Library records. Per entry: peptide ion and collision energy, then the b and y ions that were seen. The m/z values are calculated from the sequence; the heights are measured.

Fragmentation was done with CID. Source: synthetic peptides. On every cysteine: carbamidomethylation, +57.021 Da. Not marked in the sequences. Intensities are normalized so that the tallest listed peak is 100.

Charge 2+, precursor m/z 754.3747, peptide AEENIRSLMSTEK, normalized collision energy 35
276.155, int 6 y2 / 330.130, int 2 b3 / 357.182, int 1 b6 2+ / 377.203, int 8 y3
398.199, int 1 y7 2+ / 444.173, int 4 b4 / 457.241, int 2 b8 2+ / 464.235, int 21 y4
476.250, int 1 y8 2+ / 522.761, int 4 b9 2+ / 557.257, int 6 b5 / 566.277, int 2 b10 2+
589.814, int 33 y10 2+ / 595.276, int 20 y5 / 616.801, int 2 b11 2+ / 654.335, int 100 y11 2+
681.322, int 2 b12 2+ / 708.360, int 8 y6 / 713.358, int 15 b6 / 718.856, int 8 y12 2+
795.392, int 14 y7 / 800.390, int 6 b7 / 913.474, int 24 b8 / 951.493, int 11 y8
1044.514, int 58 b9 / 1064.577, int 4 y9 / 1131.546, int 21 b10 / 1178.620, int 4 y10
1232.594, int 17 b11 / 1307.662, int 3 y11 / 1361.637, int 45 b12 / 1436.705, int 1 y12

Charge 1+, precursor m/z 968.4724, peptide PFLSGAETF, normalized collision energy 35
358.213, int 13 b3 / 396.177, int 1 y3 / 445.245, int 16 b4 / 467.214, int 1 y4
502.266, int 11 b5 / 524.235, int 2 y5 / 573.303, int 40 b6 / 611.267, int 19 y6
702.346, int 100 b7 / 724.351, int 24 y7 / 803.393, int 98 b8 / 871.420, int 3 y8

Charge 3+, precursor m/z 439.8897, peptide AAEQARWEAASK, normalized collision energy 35
143.081, int 52 b2 / 147.113, int 2 y1 / 153.095, int 1 y3 2+ / 188.613, int 1 y4 2+
234.145, int 6 y2 / 253.134, int 1 y5 2+ / 272.124, int 12 b3 / 305.182, int 13 y3
346.174, int 5 y6 2+ / 376.219, int 40 y4 / 400.183, int 10 b4 / 407.204, int 9 b7 2+
424.225, int 1 y7 2+ / 459.743, int 92 y8 2+ / 471.725, int 21 b8 2+ / 505.262, int 13 y5
507.244, int 5 b9 2+ / 523.773, int 2 y9 2+ / 542.762, int 2 b10 2+ / 623.812, int 100 y11 2+
627.321, int 6 b6 / 691.341, int 25 y6 / 813.400, int 2 b7 / 847.442, int 1 y7
918.479, int 1 y8 / 942.443, int 1 b8 / 1013.480, int 1 b9 / 1046.538, int 1 y9